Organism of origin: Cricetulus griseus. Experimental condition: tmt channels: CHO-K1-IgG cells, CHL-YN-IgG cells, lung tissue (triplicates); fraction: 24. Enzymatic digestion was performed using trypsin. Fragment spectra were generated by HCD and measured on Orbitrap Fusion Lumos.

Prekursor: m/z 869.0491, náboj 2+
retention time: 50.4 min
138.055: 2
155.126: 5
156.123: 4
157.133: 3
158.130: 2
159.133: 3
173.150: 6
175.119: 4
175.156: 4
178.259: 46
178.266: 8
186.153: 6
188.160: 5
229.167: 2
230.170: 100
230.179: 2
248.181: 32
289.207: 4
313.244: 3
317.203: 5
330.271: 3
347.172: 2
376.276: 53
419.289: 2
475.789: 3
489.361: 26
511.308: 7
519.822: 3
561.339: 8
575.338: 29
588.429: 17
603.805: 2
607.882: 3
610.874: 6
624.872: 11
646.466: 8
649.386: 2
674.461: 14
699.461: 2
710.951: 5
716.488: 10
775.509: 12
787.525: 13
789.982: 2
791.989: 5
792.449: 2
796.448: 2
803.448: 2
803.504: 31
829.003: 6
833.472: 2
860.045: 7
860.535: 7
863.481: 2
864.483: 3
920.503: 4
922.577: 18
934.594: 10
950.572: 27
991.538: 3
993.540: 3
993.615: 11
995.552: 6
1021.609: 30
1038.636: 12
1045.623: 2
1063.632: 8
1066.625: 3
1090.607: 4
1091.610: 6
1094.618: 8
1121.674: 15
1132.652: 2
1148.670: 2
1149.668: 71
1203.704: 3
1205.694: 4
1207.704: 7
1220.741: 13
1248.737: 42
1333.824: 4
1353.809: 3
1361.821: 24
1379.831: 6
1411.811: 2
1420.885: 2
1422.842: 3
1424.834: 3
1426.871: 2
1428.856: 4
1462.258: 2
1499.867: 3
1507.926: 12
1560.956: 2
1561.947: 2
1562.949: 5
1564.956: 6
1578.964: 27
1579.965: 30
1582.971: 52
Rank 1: [TMT6plex]-SK[TMT6plex]EFAQVIK[TMT6plex] 0.99
Modified residues: a TMT 6/10/11-plex tag on the N-terminus, a TMT 6/10/11-plex tag on K2 and a TMT 6/10/11-plex tag on K9
Chemical formula: C72[13C]12H140N15[15N]3O20
Calculated monoisotopic mass: 1736.0805 Da
Precursor error: +1.8 ppm
Bond coverage: 8 of 8
Neutral mass: 1736.084 Da
Residues whose order the peaks leave open: none
Marked peaks:
376.276  y1
489.361  y2
588.429  y3
716.488  y4
787.525  y5
934.594  y6
1063.632  y7
1420.885  y8
710.951  y8^2+
317.203  b1
674.461  b2
803.504  b3
950.572  b4
475.789  b4^2+
1021.609  b5
511.308  b5^2+
1149.668  b6
575.338  b6^2+
1248.737  b7
624.872  b7^2+
1361.821  b8
699.461  y4-NH3
1045.623  y7-H2O
1132.652  b6-NH3
289.207  a1
646.466  a2
775.509  a3
922.577  a4
993.615  a5
1121.674  a6
1220.741  a7
1333.824  a8
860.045  precursor-H2O^2+
860.535  precursor-NH3^2+
347.172  internal-FAQ
230.170  intact tag